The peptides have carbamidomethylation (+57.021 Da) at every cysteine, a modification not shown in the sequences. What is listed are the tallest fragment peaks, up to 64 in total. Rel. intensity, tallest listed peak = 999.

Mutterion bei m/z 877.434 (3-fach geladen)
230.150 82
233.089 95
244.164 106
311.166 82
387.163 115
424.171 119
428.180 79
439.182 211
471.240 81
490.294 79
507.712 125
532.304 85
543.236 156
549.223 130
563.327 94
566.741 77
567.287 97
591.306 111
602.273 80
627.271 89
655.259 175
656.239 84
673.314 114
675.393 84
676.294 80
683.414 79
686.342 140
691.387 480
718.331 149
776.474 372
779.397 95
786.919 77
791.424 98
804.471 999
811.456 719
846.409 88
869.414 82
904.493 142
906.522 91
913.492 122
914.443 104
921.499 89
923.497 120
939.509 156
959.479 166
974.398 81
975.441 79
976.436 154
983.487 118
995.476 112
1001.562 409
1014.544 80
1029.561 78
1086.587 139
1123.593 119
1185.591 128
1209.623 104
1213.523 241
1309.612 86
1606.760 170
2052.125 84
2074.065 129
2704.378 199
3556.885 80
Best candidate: AEANPPACYGTVLAEFQPLVEEPK
Certainty: 0.60
Competing matches: none
Measured neutral mass: 2629.280 Da
Interpreted peaks:
- y2 +PK, 244.16
- y7, 811.46
- y8 +Q, 939.51
- y9 +F, 1086.59
- b9, 974.40
- y8-H2O, 921.50
- y14-H2O(2+), 791.42
- b12-H2O, 1213.52

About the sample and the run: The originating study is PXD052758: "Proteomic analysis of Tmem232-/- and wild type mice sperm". Sample: Mus musculus. The protein sample was treated with trypsin for digestion. Acquired on timsTOF Pro. Multiply charged fragments may be listed at their singly charged m/z, since the data were charge-deconvoluted.